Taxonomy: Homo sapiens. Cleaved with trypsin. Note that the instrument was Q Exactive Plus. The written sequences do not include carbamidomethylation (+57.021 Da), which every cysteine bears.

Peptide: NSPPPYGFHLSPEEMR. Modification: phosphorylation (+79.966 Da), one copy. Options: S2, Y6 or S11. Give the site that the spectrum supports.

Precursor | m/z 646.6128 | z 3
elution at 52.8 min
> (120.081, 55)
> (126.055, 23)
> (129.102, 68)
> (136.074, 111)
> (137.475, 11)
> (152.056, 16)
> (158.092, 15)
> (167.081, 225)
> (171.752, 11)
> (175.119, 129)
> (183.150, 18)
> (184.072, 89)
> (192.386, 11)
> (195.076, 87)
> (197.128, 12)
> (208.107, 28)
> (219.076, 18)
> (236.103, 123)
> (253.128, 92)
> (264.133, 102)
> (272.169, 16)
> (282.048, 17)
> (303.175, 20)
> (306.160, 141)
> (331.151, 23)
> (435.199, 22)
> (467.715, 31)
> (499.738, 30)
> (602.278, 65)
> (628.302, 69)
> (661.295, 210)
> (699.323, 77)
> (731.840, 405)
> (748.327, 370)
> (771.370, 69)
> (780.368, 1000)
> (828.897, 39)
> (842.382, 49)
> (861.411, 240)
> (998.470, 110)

The site is S2, that is, NS(ph)PPPYGFHLSPEEMR. ion(s): y12^2 at 731.840, y13^2 at 780.368 and y14^2 at 828.897 | fits: S2 | does not fit: Y6. There is a fit between y12^2 at 731.840, y6 at 748.327 and y13^2 at 780.368 and S2, and none between y12^2 at 731.840, y6 at 748.327 and y13^2 at 780.368 and S11.

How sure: 0.99
Labelled peaks: 175.119 is y1 | 306.160 is y2 | 435.199 is y3 | 661.295 is y5 | 331.151 is y5^2 | 748.327 is y6 | 861.411 is y7 | 998.470 is y8 | 499.738 is y8^2 | 731.840 is y12^2 | 780.368 is y13^2 | 828.897 is y14^2 | 282.048 is b2 | 158.092 is y1-17 | 184.072 is b2-98 | 842.382 is b8-98 | 699.323 is int. PPYGFH | 120.081 is immonium F | 136.074 is immonium Y